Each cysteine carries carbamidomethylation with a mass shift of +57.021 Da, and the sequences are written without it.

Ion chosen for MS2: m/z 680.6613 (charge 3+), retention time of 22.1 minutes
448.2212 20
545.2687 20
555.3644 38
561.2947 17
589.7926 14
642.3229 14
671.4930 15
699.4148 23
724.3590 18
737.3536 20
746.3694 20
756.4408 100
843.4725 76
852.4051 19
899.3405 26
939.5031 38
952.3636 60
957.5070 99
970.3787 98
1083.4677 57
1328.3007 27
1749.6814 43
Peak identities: y5 = 555.36, y7 = 699.41, y8 = 756.44, y9 = 843.47, b8 = 899.34, y10-H2O = 939.50, b9-H2O = 952.36, y10 = 957.51, b9 = 970.38, b10 = 1083.47
Candidate sequences: {"EAHEEDSTAINSGGSLVAPR": "high, 90%"}
PTMs: none | Molecular formula: C83H134N26O34 | Calculated mass: 2038.9556 Da | Precursor error: +3.2 ppm | Bond coverage: 7 of 19 | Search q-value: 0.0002 | Measured neutral mass: 2038.962 Da | Stretches of unproven order: E1-T8, G14-S15, L16-R20

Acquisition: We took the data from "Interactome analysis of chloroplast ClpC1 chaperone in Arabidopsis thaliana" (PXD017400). The origin of the sample is Arabidopsis thaliana. Conditions of this sample: material: rosette leaf, StrepTactin affinity eluate. Proteolysis: trypsin. Source instrument: Q Exactive.